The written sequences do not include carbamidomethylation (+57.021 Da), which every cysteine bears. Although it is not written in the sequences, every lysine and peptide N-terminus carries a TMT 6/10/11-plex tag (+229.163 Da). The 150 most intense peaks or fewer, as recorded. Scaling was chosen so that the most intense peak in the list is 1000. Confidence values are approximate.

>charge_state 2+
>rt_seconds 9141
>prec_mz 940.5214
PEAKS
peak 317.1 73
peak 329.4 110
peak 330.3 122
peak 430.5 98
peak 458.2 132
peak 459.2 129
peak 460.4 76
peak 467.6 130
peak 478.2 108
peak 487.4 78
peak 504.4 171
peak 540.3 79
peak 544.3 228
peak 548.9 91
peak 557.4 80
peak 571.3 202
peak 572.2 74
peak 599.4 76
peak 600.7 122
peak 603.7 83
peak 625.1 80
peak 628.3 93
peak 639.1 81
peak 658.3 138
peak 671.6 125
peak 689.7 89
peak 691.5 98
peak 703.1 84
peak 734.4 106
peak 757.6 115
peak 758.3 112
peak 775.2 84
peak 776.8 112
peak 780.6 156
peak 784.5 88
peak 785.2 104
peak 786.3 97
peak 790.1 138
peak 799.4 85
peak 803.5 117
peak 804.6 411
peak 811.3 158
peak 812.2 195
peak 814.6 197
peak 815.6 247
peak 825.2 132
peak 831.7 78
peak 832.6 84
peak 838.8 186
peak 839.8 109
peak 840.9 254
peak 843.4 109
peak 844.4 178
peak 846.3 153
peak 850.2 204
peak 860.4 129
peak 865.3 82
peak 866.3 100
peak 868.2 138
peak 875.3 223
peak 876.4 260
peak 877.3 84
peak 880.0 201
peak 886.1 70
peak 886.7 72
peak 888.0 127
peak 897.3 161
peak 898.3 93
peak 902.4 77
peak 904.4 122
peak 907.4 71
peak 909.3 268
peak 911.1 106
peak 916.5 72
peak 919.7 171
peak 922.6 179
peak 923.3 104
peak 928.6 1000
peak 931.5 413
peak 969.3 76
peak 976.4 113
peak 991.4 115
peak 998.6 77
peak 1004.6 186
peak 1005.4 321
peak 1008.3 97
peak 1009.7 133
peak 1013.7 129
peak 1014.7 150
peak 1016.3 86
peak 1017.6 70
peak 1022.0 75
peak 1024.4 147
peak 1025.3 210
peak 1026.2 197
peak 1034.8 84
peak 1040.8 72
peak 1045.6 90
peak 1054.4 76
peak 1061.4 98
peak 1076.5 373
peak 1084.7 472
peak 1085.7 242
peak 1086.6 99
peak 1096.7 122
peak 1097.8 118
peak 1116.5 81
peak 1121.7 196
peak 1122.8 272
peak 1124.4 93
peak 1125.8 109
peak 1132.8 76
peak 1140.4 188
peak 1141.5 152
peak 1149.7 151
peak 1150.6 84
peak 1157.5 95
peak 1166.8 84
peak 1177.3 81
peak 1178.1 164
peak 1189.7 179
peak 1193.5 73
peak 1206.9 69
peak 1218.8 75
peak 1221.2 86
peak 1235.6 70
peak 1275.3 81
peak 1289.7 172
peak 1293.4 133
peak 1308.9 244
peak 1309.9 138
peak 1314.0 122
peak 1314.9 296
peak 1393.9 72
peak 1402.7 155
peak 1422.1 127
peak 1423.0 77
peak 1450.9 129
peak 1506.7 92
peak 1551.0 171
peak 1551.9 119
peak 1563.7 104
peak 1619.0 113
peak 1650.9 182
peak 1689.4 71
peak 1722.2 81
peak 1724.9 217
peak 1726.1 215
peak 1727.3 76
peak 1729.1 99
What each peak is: 478.2 y4+, 775.2 y7+, 876.4 y8+, 1005.4 y9+, 1076.5 y10+, 1189.7 y11+, 1450.9 y14+, 1563.7 y15+, 317.1 b1+, 487.4 b3+, 544.3 b4+, 691.5 b5+, 804.6 b6+, 1004.6 b8+, 1218.8 b10+, 1289.7 b11+, 1402.7 b12+, 1619.0 b14+, 758.3 y7-NH3+, 931.5 p-H2O++, 877.3 y8+ M+1
Match: SLGGFLAETLAISESR - high, 99%
Mods: only the fixed ones
Formula: C80[13C]4H139N20[15N]O27
Share of listed intensity explained: 18%
Protein: Fungal lipase-like domain-containing protein (PAPYR_12405, A0ABQ8U6H4)
Protein's organism: Paratrimastix pyriformis
Order not shown by the fragments: S13-E14, S15-R16

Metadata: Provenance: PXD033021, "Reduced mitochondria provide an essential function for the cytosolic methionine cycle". Species of origin: Paratrimastix pyriformis. Sample conditions: material: cells; tmt channels: differential centrifugation subcellular fractions (LOPIT). Peptides were generated by digestion with trypsin. Tandem mass spectra were obtained on Orbitrap Fusion by means of CID fragmentation. Low-resolution MS/MS; allow 0.5 m/z on fragment masses.